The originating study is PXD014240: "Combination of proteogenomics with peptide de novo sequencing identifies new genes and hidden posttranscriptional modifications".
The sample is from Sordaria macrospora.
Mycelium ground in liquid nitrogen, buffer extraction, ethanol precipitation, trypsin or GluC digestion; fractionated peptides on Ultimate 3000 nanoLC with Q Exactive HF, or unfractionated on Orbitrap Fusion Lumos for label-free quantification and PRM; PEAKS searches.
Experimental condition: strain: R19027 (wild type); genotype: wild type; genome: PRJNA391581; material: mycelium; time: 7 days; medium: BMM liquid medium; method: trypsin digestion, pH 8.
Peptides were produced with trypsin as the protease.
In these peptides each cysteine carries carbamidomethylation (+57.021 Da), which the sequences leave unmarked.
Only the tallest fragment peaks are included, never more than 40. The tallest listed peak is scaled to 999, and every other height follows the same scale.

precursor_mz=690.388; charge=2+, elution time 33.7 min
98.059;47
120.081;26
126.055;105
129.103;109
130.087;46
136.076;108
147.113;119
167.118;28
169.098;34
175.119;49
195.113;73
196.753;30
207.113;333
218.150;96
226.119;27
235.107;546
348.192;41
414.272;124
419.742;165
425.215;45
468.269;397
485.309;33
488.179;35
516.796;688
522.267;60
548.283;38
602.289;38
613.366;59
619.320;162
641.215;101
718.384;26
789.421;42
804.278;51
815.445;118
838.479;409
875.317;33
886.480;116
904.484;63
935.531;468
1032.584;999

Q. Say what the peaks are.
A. 147.11 y1 +K; 218.15 y2 +A; 414.27 y4 +PV; 485.31 y5 +A; 613.37 y6 +Q; 838.48 y8 +PQ; 419.74 y8²⁺; 935.53 y9 +P; 468.27 y9²⁺; 1032.58 y10 +P; 516.80 y10²⁺; 235.11 b2 +AY; 348.19 b3 +I; 129.10 y1-H2O; 130.09 y1-NH3; 207.11 a2; 167.12 int(PP-CO); 169.10 int(AP); 195.11 int(PP); 226.12 int(PQ); 425.22 int(PQQA); 522.27 int(PPQQA); 548.28 int(PPPQQ); 619.32 int(PPPQQA); 136.08 immonium Y

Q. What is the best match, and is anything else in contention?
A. AYIPPPQQAPVAK (prob. 99%)

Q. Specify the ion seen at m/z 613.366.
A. The signal at m/z 613.366 corresponds to y6, namely the last 6 residues (QAPVAK), charge 1+.

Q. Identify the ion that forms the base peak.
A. m/z: 1032.584 | Ion: y10 | Description: the last 10 residues (PPPQQAPVAK), charge 1+